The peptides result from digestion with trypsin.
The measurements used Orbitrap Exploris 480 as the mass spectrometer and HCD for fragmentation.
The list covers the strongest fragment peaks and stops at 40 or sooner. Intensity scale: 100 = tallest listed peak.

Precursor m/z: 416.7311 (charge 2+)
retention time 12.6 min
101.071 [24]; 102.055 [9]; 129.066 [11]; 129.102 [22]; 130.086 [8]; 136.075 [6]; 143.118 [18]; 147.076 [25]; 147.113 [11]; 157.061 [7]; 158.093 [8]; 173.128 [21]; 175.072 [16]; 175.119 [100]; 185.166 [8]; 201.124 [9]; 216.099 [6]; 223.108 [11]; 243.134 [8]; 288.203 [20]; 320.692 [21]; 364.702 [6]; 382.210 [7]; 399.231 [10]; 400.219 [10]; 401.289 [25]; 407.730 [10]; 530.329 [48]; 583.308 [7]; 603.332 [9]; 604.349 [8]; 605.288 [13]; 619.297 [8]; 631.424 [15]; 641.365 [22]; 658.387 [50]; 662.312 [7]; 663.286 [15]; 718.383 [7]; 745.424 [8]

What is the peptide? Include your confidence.
* SSQEILR (prob. 99%)

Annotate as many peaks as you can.
- 175.119: y1
- 658.387: y5
- 530.329: y4
- 147.076: a2
- 401.289: y3
- 101.071: immonium Q
- 641.365: y5-NH3
- 320.692: y5-H2O²⁺
- 288.203: y2
- 175.072: b2
- 407.730: prec-H2O²⁺
- 102.055: immonium E
- 158.093: y1-NH3
- 243.134: internal EI
- 745.424: y6
- 157.061: b2-H2O
- 216.099: internal SQ
- 364.702: y6-NH3²⁺